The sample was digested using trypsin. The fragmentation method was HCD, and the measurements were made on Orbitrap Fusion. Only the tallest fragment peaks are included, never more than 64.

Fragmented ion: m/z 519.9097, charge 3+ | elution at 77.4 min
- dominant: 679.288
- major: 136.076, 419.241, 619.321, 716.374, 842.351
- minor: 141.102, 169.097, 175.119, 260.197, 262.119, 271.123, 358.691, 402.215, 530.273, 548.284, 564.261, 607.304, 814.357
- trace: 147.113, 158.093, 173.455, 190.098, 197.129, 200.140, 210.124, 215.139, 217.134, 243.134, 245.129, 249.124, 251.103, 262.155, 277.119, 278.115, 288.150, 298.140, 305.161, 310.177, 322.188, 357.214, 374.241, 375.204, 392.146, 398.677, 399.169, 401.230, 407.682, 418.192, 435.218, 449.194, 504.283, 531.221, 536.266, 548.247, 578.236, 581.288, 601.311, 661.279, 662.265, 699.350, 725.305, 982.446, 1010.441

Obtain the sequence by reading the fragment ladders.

The precursor ion (m/z 519.9097, charge 3+) has a neutral mass of 1556.707 Da.

In the y series, reading runs from the C-terminus and begins at water plus a proton (19.018):
y1 175.119: +156.101 = R
y2 322.188: +147.069 = F
y3 419.241: +97.053 = P
y4 548.284: +129.043 = E
y5 619.321: +71.037 = A
y6 716.374: +97.053 = P
Whole peptide (MH+) minus the last y ion: 841.34 = a gap that this step does not resolve

Take a proton (1.007) as the start and read the b series from the N-terminus:
b2 288.150: +287.143 = tentatively M + R, or T + W, order unknown
b3 435.218: +147.068 = F
b4 564.261: +129.043 = E
b5 679.288: +115.027 = D
b6 842.351: +163.063 = Y
b8 1010.441: +168.090 = tentatively A + P, order unknown

The steps fix {287.143}FEDYPAEPFR, where a mass stands for residues that they leave open.

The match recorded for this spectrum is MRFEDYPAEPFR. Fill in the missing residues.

287.143: MR, 287.142 by calculation
Its calculated mass is 1556.708 Da, and the precursor gives 1556.707.

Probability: 0.99
Fragment matches:
136.076  Y immonium
141.102  internal-PA-CO
158.093  y1-NH3
169.097  internal-PA
175.119  y1
210.124  y3++
217.134  internal-PF-CO
245.129  internal-PF
249.124  internal-FE-CO
271.123  b2-NH3
277.119  internal-FE
288.150  b2
298.140  internal-PAE
305.161  y2-NH3
322.188  y2
358.691  y6++
392.146  internal-FED
401.230  y3-H2O
402.215  y3-NH3
418.192  b3-NH3
419.241  y3
435.218  b3
530.273  y4-H2O
536.266  a4
548.247  internal-RFED
548.284  y4
564.261  b4
601.311  y5-H2O
619.321  y5
661.279  b5-H2O
662.265  b5-NH3
679.288  b5
699.350  y6-NH3
716.374  y6
814.357  a6
842.351  b6
982.446  a8
1010.441  b8